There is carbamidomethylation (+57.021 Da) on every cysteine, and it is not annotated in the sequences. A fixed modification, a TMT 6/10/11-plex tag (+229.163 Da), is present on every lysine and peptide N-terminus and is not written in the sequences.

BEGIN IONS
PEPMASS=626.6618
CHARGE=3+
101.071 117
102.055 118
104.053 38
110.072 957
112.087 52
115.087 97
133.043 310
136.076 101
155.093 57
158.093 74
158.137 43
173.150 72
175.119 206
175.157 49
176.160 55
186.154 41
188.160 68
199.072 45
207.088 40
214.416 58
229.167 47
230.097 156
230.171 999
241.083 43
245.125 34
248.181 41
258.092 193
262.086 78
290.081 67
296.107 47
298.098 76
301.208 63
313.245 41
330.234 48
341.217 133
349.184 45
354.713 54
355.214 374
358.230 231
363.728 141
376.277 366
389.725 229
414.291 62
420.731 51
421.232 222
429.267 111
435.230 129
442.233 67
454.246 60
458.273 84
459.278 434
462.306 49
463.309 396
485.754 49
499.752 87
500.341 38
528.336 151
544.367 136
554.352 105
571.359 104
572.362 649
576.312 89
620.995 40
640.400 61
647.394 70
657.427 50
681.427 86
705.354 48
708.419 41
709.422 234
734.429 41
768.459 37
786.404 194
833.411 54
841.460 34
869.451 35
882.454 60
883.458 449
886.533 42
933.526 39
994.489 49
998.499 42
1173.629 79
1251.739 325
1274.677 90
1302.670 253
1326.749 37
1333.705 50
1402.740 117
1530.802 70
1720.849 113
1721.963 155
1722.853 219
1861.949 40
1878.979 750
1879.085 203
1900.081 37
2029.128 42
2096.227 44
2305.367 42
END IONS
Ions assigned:
175.119: y1
349.184: y3
576.312: y5
705.354: y6
833.411: y7
301.208: b1
414.291: b2
657.427: b4
1173.629: b8
1302.670: b9
158.093: y1-NH3
245.125: y2-NH3
640.400: b4-NH3
768.459: b5-NH3
1274.677: a9
101.071: imm(Q)
102.055: imm(E)
104.053: imm(M)
112.087: imm(R-NH3)
230.171: whole tag
Sequence: ALSRQEMQEVQSSR
Certainty: strong, 90%
Modified residues: only the fixed ones
Chemical formula: C73[13C]4H133N24[15N]O27S
Theoretical neutral mass: 1876.9628 Da
Precursor mass error: +0.4 ppm
Matched intensity: 19%
Cleavages seen: 8 of 13
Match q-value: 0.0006
Source protein: Heterogeneous nuclear ribonucleoproteins A2/B1 (HNRNPA2B1, P22626)
Organism: Homo sapiens
Measured neutral mass: 1876.964 Da

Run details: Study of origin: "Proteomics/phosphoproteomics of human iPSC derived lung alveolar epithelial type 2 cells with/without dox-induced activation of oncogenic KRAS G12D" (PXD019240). The analysed material came from Homo sapiens. Experimental condition: strain: iPSC line with NKX2-1 GFP and SFTPC tdTomato reporters; material: iPSC-derived alveolar epithelial type 2 cells; genotype: doxycycline-inducible KRAS G12D in AAVS1; extract: whole proteome; tmt mix: doxycycline vs vehicle. Proteolysis was carried out with trypsin. MS instrument: Q Exactive HF-X. Charge deconvolution was applied to those fragments whose charge was readable.